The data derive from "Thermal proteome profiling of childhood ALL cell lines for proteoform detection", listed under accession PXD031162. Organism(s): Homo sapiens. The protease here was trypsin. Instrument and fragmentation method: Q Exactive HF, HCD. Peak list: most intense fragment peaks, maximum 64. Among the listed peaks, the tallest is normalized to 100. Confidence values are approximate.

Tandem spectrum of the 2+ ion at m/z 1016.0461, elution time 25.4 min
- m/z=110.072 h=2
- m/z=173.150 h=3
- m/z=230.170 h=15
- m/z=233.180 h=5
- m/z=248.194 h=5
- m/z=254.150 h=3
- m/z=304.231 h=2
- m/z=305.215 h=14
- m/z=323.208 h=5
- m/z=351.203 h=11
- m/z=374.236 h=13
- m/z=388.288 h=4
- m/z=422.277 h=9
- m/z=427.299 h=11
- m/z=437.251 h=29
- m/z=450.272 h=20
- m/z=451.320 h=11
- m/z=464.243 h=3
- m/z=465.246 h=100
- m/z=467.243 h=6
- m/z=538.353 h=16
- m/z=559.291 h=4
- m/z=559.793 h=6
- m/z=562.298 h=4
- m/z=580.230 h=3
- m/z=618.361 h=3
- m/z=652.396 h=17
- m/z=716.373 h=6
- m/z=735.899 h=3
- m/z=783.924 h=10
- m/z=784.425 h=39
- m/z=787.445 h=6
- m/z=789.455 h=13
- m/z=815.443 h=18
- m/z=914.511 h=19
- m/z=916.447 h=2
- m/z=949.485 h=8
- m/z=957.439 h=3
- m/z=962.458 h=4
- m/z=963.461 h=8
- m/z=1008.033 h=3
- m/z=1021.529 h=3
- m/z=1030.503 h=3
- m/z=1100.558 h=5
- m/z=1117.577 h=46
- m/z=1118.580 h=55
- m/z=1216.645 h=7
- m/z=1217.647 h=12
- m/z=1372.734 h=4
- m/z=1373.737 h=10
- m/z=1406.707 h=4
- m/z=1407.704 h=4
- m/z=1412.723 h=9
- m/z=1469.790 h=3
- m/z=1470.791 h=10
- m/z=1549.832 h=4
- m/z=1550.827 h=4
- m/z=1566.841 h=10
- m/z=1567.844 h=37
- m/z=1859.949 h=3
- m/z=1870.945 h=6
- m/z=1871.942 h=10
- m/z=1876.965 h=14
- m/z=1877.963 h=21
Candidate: (+304.21)-C(+57.02)PPGVVPAC(+57.02)HNSK(+304.21)
Chance of being right: 99%
Share of listed intensity explained: 60%; Cleavages seen: 11 of 12; Source protein: Fatty acid synthase (FASN, P49327); Residues: 634-646; Precursor neutral mass: 2030.078 Da; Order not fixed by the main ion series: P7-A8
Peak identities: 451.32 = y1; 538.35 = y2; 652.40 = y3; 789.46 = y4; 949.49 = y5; 1117.58 = y7; 559.29 = y7++; 1216.65 = y8; 1372.73 = y10; 1469.79 = y11; 1566.84 = y12; 783.92 = y12++; 465.25 = b1; 562.30 = b2; 716.37 = b4; 815.44 = b5; 914.51 = b6; 1100.56 = y7-NH3; 437.25 = a1; 787.45 = a5; 254.15 = internal PGV; 351.20 = internal PPGV; 450.27 = internal PPGVV; 580.23 = internal PAC(+57.02)HN; 110.07 = H immonium; 305.22 = whole tag; 559.79 = y7++ isotope; 1118.58 = y7 isotope